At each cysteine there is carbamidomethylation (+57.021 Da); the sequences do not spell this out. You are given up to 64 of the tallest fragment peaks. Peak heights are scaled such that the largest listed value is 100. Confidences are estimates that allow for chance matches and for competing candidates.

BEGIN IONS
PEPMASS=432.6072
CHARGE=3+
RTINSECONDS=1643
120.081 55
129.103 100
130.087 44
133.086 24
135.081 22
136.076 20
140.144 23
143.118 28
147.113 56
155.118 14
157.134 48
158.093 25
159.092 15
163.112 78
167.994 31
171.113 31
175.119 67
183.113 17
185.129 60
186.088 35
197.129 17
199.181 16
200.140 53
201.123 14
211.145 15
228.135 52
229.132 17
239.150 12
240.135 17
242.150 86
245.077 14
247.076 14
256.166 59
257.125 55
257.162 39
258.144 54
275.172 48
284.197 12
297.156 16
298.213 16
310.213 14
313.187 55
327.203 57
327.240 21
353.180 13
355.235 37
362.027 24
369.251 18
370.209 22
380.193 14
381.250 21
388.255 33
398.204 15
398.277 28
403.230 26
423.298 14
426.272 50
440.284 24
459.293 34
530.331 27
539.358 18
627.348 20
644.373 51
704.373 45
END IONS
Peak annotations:
| m/z | ion |
|---|---|
| 147.113 | y1 |
| 275.172 | y2 |
| 388.255 | y3 |
| 459.293 | y4 |
| 530.331 | y5 |
| 644.373 | y6 |
| 185.129 | b2 |
| 256.166 | b3 |
| 355.235 | b4 |
| 426.272 | b5 |
| 539.358 | b6 |
| 129.103 | y1-H2O |
| 130.087 | y1-NH3 |
| 257.162 | y2-H2O |
| 258.144 | y2-NH3 |
| 627.348 | y6-NH3 |
| 157.134 | a2 |
| 327.240 | a4 |
| 398.277 | a5 |
| 242.150 | internal-AAV |
| 257.125 | internal-NAA |
| 284.197 | internal-VAL |
| 298.213 | internal-ALI |
| 313.187 | internal-AIQ |
| 370.209 | internal-INAA |
Candidate sequences:
- LAAVALINAAIQK, probability 99%
Mods: none
Elemental formula: C59H106N16O16
Calculated monoisotopic mass: 1294.7973 Da
Precursor error: +1.9 ppm
Explained intensity: 51%
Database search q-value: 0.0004
Source protein: Ras GTPase-activating-like protein IQGAP1 (IQGAP1, P46940)
Residues: 389-401
Observed mass: 1294.800 Da
Residues whose order the peaks leave open: L1-A2

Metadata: Biological source: Homo sapiens. The sample: strain: Panc-1; material: pancreatic ductal adenocarcinoma cells; treatment: pull-down with bait Flag-PAI-1; extract: anti-Flag immunoprecipitate. Proteolytic enzyme: trypsin. How were the spectra acquired? On Q Exactive Plus, using HCD.